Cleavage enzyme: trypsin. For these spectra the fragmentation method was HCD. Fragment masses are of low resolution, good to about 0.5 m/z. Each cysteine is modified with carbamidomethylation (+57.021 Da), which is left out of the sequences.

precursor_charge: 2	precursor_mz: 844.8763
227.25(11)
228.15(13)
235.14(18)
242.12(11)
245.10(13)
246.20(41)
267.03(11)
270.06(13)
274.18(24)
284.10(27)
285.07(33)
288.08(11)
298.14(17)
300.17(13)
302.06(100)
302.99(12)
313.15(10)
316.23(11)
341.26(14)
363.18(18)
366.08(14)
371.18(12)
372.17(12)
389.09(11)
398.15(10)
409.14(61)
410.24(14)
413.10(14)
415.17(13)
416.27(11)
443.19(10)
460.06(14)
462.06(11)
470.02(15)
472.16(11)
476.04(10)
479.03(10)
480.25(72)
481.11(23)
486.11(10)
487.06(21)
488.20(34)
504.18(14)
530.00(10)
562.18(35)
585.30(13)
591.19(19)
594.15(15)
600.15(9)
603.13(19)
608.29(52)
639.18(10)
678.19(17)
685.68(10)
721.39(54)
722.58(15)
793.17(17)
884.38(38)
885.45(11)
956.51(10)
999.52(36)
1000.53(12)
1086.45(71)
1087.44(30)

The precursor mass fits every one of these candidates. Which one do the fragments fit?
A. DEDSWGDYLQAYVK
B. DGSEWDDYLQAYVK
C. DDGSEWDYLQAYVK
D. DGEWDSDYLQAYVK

(D)
b and y ions matched in the spectrum: 10 for A, 9 for B, 10 for C and 12 for D.

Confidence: 99%
Assignments: 246.20 y2, 409.14 y3, 480.25 y4, 608.29 y5, 721.39 y6, 884.38 y7, 999.52 y8, 1086.45 y9, 302.06 b3, 488.20 b4, 603.13 b5, 228.15 y2-H2O, 284.10 b3-H2O, 460.06 a4, 410.24 y3 isotope, 481.11 y4 isotope, 722.58 y6 isotope, 885.45 y7 isotope, 1000.53 y8 isotope, 1087.44 y9 isotope